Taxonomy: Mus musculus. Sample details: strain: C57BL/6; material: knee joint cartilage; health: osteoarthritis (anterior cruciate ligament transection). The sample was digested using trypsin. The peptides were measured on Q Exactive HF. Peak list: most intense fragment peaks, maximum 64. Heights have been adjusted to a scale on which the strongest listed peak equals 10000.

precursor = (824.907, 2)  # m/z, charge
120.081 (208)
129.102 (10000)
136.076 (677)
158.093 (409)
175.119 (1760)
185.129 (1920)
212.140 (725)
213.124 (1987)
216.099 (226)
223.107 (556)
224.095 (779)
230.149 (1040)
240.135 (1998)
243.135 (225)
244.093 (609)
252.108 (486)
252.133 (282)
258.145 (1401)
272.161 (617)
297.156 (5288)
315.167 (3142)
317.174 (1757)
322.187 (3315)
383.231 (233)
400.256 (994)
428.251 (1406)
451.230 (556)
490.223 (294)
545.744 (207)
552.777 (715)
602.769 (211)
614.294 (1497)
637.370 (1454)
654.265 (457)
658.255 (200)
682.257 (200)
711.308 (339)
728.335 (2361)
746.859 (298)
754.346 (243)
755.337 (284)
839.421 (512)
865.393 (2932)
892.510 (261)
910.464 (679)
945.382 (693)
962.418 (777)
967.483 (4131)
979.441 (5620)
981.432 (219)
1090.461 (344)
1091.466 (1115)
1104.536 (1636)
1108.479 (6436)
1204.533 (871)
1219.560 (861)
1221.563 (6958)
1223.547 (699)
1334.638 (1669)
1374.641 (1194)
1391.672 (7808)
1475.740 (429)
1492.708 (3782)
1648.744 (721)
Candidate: (+57.02)-VTGLLENHNYEFR (good, 85%) / anything else (speculative, 15%)
Calculated monoisotopic mass: 1647.8005 Da
Share of listed intensity explained: 77%
Cleavages seen: 12 of 12
Taxon: Mus musculus
Order taken from the database: none
Assigned peaks:
129.102,a1
1391.672,y11
1221.563,y9
1108.479,y8
979.441,y7
297.156,b3-H2O
1492.708,y12
322.187,y2
315.167,b3
865.393,y6
728.335,y5
240.135,b2-H2O
175.119,y1
1334.638,y10
614.294,y4
428.251,b4
258.145,b2
1374.641,y11-NH3
230.149,a2
400.256,a4
1204.533,y9-NH3
962.418,y7-NH3
136.076,Imm-Y
272.161,internal TGL
244.093,internal EN
451.230,y3
252.108,internal NH
158.093,y1-NH3
1090.461,y8-H2O
711.308,y5-NH3
746.859,y12^2
490.223,y7^2
216.099,internal EN-CO
243.135,internal LE
602.769,y9-NH3^2
120.081,Imm-F
545.744,y8-H2O^2